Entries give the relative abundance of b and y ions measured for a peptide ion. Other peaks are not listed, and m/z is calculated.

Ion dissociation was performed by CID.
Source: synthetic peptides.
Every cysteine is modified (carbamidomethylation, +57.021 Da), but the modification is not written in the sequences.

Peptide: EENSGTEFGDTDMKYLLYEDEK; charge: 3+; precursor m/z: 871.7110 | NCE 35
391.1823 1 y(3)
460.1674 1 b(4)
520.2249 3 y(4)
600.8110 7 y(9)++
666.3312 5 y(10)++
683.2883 12 y(5)
723.8447 3 y(11)++
747.2792 2 b(7)
771.3066 2 b(14)++
774.3685 7 y(12)++
796.3723 17 y(6)
831.8820 3 y(13)++
852.8383 10 b(15)++
860.3928 100 y(14)++
909.4564 5 y(7)
933.9269 48 y(15)++
965.9224 1 b(17)++
998.4482 30 y(16)++
1047.4541 2 b(18)++
1048.9720 23 y(17)++
1072.5198 5 y(8)
1077.4828 41 y(18)++
1111.9753 2 b(19)++
1120.9988 18 y(19)++
1169.4888 5 b(20)++
1178.0203 27 y(20)++
1234.0101 2 b(21)++
1282.4706 1 b(12)

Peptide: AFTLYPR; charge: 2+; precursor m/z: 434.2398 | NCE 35
175.1190 8 y(1)
219.1128 36 b(2)
272.1717 14 y(2)
320.1605 23 b(3)
325.1870 20 y(5)++
398.7213 13 y(6)++
548.3191 27 y(4)
596.3079 10 b(5)
649.3668 100 y(5)
693.3607 1 b(6)

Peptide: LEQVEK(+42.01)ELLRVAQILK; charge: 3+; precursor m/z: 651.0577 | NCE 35
243.1339 10 b(2)
371.1925 8 b(3)
414.2767 5 y(7)++
470.2609 4 b(4)
470.8188 8 y(8)++
501.3395 1 y(4)
527.3608 5 y(9)++
572.3766 3 y(5)
591.8821 9 y(10)++
599.3035 3 b(5)
640.8641 5 b(10)++
671.4450 2 y(6)
676.9348 17 y(11)++
690.3983 2 b(11)++
725.9169 2 b(12)++
741.4561 21 y(12)++
789.9461 4 b(13)++
790.9904 48 y(13)++
846.4882 15 b(14)++
855.0197 100 y(14)++
898.4517 1 b(7)
919.5410 10 y(15)++
1011.5357 1 b(8)

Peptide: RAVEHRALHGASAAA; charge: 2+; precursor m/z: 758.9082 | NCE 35
228.1455 2 b(2)
327.2139 5 b(3)
456.2565 64 b(4)
467.2725 1 b(8)++
531.2836 2 y(11)++
535.8019 14 b(9)++
564.3127 10 b(10)++
584.2787 14 y(7)
593.3154 10 b(5)
599.8312 4 b(11)++
643.3472 3 b(12)++
645.3391 2 y(13)++
678.8658 24 b(13)++
680.8577 11 y(14)++
697.3628 11 y(8)
714.3843 58 b(14)++
768.3999 2 y(9)
820.4537 2 b(7)
924.5010 7 y(10)
933.5377 3 b(8)
1061.5599 100 y(11)
1190.6025 3 y(12)
1289.6709 6 y(13)
1360.7080 14 y(14)

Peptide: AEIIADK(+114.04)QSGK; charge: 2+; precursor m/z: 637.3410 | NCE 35
201.0870 12 b(2)
204.1343 3 y(2)
291.1663 9 y(3)
314.1711 36 b(3)
419.2249 8 y(4)
424.2170 4 y(7)++
427.2551 13 b(4)
428.2322 1 b(7)++
480.7591 21 y(8)++
498.2922 7 b(5)
537.3011 52 y(9)++
601.8224 3 y(10)++
613.3192 9 b(6)
661.3628 24 y(5)
776.3897 53 y(6)
847.4268 100 y(7)
855.4570 6 b(7)
960.5109 44 y(8)
983.5156 7 b(8)
1070.5476 7 b(9)
1073.5950 7 y(9)
1127.5691 4 b(10)

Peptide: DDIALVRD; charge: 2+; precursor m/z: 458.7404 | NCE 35
134.0448 3 y(1)
231.0612 10 b(2)
290.1459 30 y(2)
344.1452 57 b(3)
389.2143 60 y(3)
392.2216 26 b(7)++
401.2269 5 y(7)++
415.1823 38 b(4)
502.2984 55 y(4)
528.2664 41 b(5)
573.3355 100 y(5)
627.3348 22 b(6)
686.4196 19 y(6)
783.4359 23 b(7)

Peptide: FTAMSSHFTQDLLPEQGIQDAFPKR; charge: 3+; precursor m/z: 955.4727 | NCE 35
303.2139 2 y(2)
367.2032 1 y(6)++
400.2667 18 y(3)
431.2325 3 y(7)++
451.2010 1 b(4)
455.1998 4 b(8)++
505.7237 3 b(9)++
516.2853 4 y(9)++
538.2330 1 b(5)
547.3351 7 y(4)
569.7529 3 b(10)++
580.3146 8 y(10)++
618.3722 30 y(5)
625.2650 4 b(6)
627.2664 20 b(11)++
683.8085 12 b(12)++
693.3622 100 y(12)++
733.3992 19 y(6)
740.3505 2 b(13)++
749.9042 7 y(13)++
762.3239 10 b(7)
806.4463 15 y(14)++
853.3981 5 b(15)++
861.4577 28 y(7)
863.9598 8 y(15)++
909.3923 12 b(8)
917.4274 5 b(16)++
927.9891 23 y(16)++
974.5418 5 y(8)
978.5129 4 y(17)++
1002.4802 6 b(18)++
1010.4400 7 b(9)
1031.5632 24 y(9)
1052.0471 10 y(18)++
1066.5095 3 b(19)++
1120.5765 16 y(19)++
1124.0229 3 b(20)++
1138.4987 7 b(10)
1159.6218 13 y(10)
1164.0925 10 y(20)++
1207.6086 17 y(21)++
1233.0757 11 b(22)++
1253.5255 17 b(11)
1273.1288 7 y(22)++
1281.6022 4 b(23)++
1288.6644 6 y(11)
1308.6473 10 y(23)++
1345.6495 3 b(24)++
1366.6096 19 b(12)
1385.7172 73 y(12)
1479.6937 89 b(13)
1498.8013 4 y(13)
1705.7891 2 b(15)

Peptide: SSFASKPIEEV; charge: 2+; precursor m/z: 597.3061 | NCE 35
247.1288 2 y(2)
322.1397 2 b(3)
376.1714 2 y(3)
393.1768 5 b(4)
474.2453 1 b(9)++
480.2089 11 b(5)
489.2555 3 y(4)
510.2740 11 y(9)++
538.7666 100 b(10)++
553.7900 1 y(10)++
586.3083 7 y(5)
608.3038 3 b(6)
714.4033 5 y(6)
801.4352 12 y(7)
818.4407 7 b(8)
872.4724 7 y(8)
947.4833 10 b(9)
1019.5408 2 y(9)
1076.5259 5 b(10)

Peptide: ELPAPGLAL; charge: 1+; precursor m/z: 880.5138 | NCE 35
470.2973 100 y(5)
541.3344 2 y(6)
565.2980 2 b(6)
638.3872 85 y(7)
678.3821 22 b(7)
749.4192 31 b(8)

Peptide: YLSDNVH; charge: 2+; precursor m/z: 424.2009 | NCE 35
156.0768 1 y(1)
277.1547 41 b(2)
364.1867 2 b(3)
369.1881 2 y(3)
484.2150 3 y(4)
571.2471 100 y(5)
684.3311 4 y(6)